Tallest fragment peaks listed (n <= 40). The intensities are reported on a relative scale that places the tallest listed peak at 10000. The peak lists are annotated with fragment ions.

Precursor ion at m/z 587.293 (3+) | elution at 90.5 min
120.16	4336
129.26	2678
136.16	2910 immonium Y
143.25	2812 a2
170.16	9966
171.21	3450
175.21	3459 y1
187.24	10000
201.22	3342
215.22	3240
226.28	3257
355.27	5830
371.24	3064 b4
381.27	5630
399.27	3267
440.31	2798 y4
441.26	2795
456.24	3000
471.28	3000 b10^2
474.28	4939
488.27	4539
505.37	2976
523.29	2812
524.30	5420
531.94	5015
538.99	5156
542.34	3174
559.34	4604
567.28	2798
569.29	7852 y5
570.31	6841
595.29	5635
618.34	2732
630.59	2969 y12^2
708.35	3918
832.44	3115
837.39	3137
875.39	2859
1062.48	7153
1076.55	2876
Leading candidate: VASLEGDVLGSYQ[Deamidated]HGAR (confidence 0.45); or VASLEGDVLGSYQHGAR as its M+1 isotope (confidence 0.10)

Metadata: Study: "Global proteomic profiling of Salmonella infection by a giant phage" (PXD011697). Taxonomy: Salmonella phage SPN3US. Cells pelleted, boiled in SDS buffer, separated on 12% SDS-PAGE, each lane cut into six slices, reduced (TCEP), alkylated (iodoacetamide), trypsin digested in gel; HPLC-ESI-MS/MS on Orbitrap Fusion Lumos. Recorded for this sample: material: cells; medium: M9CA medium with glucose. Peptides were generated by digestion with trypsin. Acquired on Orbitrap Fusion Lumos. Low-resolution MS/MS; allow 0.5 m/z on fragment masses.